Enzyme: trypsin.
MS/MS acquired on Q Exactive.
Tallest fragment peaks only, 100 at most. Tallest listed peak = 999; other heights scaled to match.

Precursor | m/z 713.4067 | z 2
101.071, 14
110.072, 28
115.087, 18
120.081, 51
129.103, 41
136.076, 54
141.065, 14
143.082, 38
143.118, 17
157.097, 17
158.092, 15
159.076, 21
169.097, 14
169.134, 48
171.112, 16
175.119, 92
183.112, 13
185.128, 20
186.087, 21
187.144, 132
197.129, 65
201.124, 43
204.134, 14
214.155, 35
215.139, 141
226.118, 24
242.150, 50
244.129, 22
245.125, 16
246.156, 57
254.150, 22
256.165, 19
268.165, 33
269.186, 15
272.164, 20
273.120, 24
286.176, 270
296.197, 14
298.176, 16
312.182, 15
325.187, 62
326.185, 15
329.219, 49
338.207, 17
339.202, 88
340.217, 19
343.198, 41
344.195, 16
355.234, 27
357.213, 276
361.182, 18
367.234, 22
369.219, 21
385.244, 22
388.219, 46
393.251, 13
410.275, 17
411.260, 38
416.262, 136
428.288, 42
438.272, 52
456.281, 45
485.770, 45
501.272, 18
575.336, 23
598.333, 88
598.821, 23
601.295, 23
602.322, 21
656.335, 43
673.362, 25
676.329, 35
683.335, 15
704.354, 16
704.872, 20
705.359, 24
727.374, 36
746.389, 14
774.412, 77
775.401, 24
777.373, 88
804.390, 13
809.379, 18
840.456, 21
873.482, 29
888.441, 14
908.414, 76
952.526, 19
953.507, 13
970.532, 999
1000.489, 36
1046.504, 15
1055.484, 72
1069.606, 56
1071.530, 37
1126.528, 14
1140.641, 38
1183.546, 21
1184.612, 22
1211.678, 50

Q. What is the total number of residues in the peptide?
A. Residues: 15.

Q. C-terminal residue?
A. Residue: arginine (R).

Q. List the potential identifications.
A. TLAAVPVTAADAGIR (prob. 99%)

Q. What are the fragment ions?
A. y10 (970.532) | b4 (357.213) | b3 (286.176) | b2 (215.139) | y4 (416.262) | a2 (187.144) | y1 (175.119) | b4-H2O (339.202) | y8 (774.412) | b2-H2O (197.129) | y11 (1069.606) | b5-H2O (438.272) | internal-AAV (242.150) | y13 (1211.678) | a4 (329.219) | b5 (456.281) | y10++ (485.770) | internal-VT (201.124) | y7-NH3 (656.335) | a5 (428.288) | internal-VTAA (343.198) | internal-AA (143.082) | y12 (1140.641) | b3-H2O (268.165) | y9 (873.482) | internal-LAAV (355.234) | y7 (673.362) | internal-TAA-H2O (226.118) | internal-TAA (244.129) | internal-AVPV (367.234) | y6 (602.322) | internal-LA (185.128) | internal-LAA (256.165) | y10-H2O (952.526) | internal-AA-CO (115.087) | internal-AV-CO (143.118) | internal-PVT (298.176) | internal-AV (171.112) | y1-NH3 (158.092) | internal-VPV (296.197) | internal-VT-H2O (183.112) | y10-NH3 (953.507)

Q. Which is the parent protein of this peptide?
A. Nicotinate phosphoribosyltransferase (FRAAL1493, Q0RQM5), residues 442 to 456.

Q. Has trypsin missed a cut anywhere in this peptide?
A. None present.

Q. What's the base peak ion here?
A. Ion: y10. m/z: 970.532. Corresponds to the last 10 residues (PVTAADAGIR), charge 1+.

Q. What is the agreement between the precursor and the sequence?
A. The theoretical value, m/z 713.4066, yields a relative error of +0.1 ppm.